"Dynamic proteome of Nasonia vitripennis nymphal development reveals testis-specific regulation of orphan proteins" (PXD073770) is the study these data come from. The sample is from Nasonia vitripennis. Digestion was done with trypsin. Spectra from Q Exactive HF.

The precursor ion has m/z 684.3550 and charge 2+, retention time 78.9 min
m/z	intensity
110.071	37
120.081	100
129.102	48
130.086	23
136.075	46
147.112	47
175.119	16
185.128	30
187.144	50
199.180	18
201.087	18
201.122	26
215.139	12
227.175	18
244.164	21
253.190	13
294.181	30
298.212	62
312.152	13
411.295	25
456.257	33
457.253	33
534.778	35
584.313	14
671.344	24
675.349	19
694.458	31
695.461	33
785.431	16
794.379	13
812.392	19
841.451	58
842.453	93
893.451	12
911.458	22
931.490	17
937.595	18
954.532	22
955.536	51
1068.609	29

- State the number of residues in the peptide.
  Number of residues: 11.

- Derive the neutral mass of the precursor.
  The neutral mass is 1366.695 Da, from (m/z − 1.00728) × 2.

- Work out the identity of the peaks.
    110.071 H immonium
  120.081 F immonium
  129.102 y1-H2O
  130.086 y1-NH3
  136.075 Y immonium
  147.112 y1
  201.087 b2
  294.181 y2
  534.778 y8++
  584.313 y9++
  675.349 precursor-H2O++
  794.379 b7-H2O
  812.392 b7
  893.451 b8-H2O
  911.458 b8
  931.490 y7

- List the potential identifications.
    EAVHDFLVYFK	confident, 99%
Apparently also in the isolation window: LAILLGLSQPPSR (2+, m/z 682.92): y1 175.119, b2 185.128, b3 298.212, b4 411.295, y4 456.257, y6 671.344, y8 841.451, y9 954.532